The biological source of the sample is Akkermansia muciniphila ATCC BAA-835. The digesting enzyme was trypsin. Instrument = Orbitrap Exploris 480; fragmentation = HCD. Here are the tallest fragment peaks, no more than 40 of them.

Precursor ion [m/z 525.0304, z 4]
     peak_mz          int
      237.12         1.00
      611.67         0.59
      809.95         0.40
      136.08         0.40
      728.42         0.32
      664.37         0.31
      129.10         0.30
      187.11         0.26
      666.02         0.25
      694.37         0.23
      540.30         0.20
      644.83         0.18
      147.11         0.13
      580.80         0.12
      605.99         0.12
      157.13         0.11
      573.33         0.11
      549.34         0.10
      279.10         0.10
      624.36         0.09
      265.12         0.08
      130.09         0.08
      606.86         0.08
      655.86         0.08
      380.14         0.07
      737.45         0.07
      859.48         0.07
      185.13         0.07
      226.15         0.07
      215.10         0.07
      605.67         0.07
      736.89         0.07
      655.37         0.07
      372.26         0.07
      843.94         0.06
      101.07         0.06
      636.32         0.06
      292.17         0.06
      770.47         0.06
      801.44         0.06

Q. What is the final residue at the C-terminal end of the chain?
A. Lysine (K)

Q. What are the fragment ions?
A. y1 +K = 147.11, y3 +PK = 372.26, y6 +NRQ = 770.47, y9(2+) +TLL = 549.34, y10(2+) +D = 606.86, y11(2+) +D = 664.37, y12(2+) +K = 728.42, y13(2+) +Y = 809.95, y13(3+) = 540.30, y14(2+) +V = 859.48, y14(3+) = 573.33, y15(3+) +D = 611.67, y16(3+) +Y = 666.02, b2 +TY = 265.12, b3 +D = 380.14, y1-H2O = 129.10, y1-NH3 = 130.09, y11-H2O(2+) = 655.37, y11-NH3(2+) = 655.86, y13-NH3(2+) = 801.44, a2 = 237.12, int DV-CO = 187.11, int DV = 215.10, int PK = 226.15, int YD = 279.10, int YK = 292.17, Q immonium = 101.07, Y immonium = 136.08

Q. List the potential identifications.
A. TYDVYKDDTLLNRQPKK (prob. 99%)